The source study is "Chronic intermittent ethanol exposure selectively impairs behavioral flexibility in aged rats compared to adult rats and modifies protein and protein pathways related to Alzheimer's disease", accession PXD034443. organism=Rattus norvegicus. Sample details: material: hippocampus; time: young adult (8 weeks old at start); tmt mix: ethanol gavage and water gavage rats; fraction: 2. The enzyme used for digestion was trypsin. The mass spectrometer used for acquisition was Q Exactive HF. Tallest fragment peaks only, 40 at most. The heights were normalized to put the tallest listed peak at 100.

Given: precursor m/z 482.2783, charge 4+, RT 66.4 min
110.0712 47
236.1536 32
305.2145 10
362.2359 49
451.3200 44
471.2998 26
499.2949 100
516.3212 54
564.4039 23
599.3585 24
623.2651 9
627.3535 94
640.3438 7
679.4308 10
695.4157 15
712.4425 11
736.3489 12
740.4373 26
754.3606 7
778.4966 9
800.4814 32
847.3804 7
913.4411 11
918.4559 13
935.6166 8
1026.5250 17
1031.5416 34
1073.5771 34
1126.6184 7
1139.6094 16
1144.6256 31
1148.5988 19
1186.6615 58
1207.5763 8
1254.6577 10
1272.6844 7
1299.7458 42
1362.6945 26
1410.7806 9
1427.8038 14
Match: [TMTpro]-GHQLLSADVDIK[TMTpro], carrying a sodium ion in place of a proton (+21.982 Da) at an undetermined site
ID confidence: strong, 90%
Annotated peaks: {"imm. H": 110.0712, "cleaved tag": 305.2145, "b1": 362.2359, "y1": 451.3200, "a2": 471.2998, "b2": 499.2949, "y2": 564.4039, "a3": 599.3585, "b3": 627.3535, "y3": 679.4308, "a4": 712.4425, "b4": 740.4373, "y4": 778.4966, "y7": 1073.5771, "b8": 1148.5988, "y8": 1186.6615, "y9": 1299.7458, "b10": 1362.6945, "y10-NH3": 1410.7806, "y10": 1427.8038}